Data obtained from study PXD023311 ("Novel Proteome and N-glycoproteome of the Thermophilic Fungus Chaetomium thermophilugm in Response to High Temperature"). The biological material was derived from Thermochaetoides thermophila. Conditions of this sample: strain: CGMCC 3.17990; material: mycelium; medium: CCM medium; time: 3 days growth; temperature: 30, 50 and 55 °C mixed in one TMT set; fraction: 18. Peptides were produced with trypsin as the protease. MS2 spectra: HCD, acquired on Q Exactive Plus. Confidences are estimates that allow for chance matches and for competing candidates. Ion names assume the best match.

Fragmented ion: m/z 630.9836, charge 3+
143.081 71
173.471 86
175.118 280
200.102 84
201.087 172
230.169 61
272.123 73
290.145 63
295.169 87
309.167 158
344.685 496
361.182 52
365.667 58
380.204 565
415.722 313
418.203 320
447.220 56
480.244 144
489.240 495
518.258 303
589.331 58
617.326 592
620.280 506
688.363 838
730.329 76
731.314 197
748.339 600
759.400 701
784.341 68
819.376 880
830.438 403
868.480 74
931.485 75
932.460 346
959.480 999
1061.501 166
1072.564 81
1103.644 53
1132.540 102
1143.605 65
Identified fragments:
143.081  internal-AA
175.118  y1
200.102  internal-AQ
201.087  internal-AE
230.169  intact tag
272.123  internal-AAE
290.145  y2
361.182  y3
365.667  y7-H2O 2+
418.203  y4
447.220  b2
489.240  y5
518.258  b3
589.331  a4
617.326  b4
620.280  y6
688.363  b5
730.329  y7-H2O
731.314  y7-NH3
748.339  y7
759.400  b6
819.376  y8
830.438  b7
931.485  a8
932.460  y9
959.480  b8
1061.501  y10
1072.564  b9
1132.540  y11
1143.605  b10
Ranked matches: {"[+229.1629]-GC[+57.0215]AVAAAELAQMAGADR": 0.99}
Elemental formula: C74[13C]4H132N23[15N]O26S2
Mass error: -0.0 ppm
Intensity explained: 81%
Backbone bonds with an ion: 15 of 16
Source protein: 2-isopropylmalate synthase (CTHT_0012270, G0S142)
Residues: 256-272
Residues whose order the peaks leave open: G1-C2